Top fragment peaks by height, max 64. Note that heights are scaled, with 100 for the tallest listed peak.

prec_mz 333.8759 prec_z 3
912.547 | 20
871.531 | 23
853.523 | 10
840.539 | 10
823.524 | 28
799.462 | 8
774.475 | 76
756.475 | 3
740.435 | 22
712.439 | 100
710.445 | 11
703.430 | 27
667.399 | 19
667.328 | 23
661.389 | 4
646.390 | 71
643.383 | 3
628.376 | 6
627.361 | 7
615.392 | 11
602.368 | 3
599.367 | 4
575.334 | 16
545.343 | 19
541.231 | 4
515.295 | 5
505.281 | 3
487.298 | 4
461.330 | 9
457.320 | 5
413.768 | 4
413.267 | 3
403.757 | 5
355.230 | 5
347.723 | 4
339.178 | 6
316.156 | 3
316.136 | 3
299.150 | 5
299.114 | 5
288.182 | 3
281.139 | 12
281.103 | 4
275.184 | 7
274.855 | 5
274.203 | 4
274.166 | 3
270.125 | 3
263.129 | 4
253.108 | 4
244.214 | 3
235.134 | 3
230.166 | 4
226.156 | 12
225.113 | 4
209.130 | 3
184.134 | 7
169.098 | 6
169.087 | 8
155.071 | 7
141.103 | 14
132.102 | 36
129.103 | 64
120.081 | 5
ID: KPAKMRGVL (99%)
Modifications: none
Theoretical neutral mass: 998.6059 Da
Bonds covered: 6 of 8
Species: Homo sapiens
Stretches of unproven order: M5-R6, G7-V8
Peaks accounted for: 132.102: y1, 209.130: b2-17, 226.156: b2, 575.334: y5, 703.430: y6, 712.439: b6, 774.475: y7, 871.531: y8

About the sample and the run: The sample is from Homo sapiens. Recorded for this sample: material: lung tumor tissue; clinical group: non-small cell lung carcinoma; extract: MHC class I immunoprecipitation (W6/32), eluted peptides. Was there a digestion step? No, the peptides were measured without protease treatment. Instrument: orbitrap.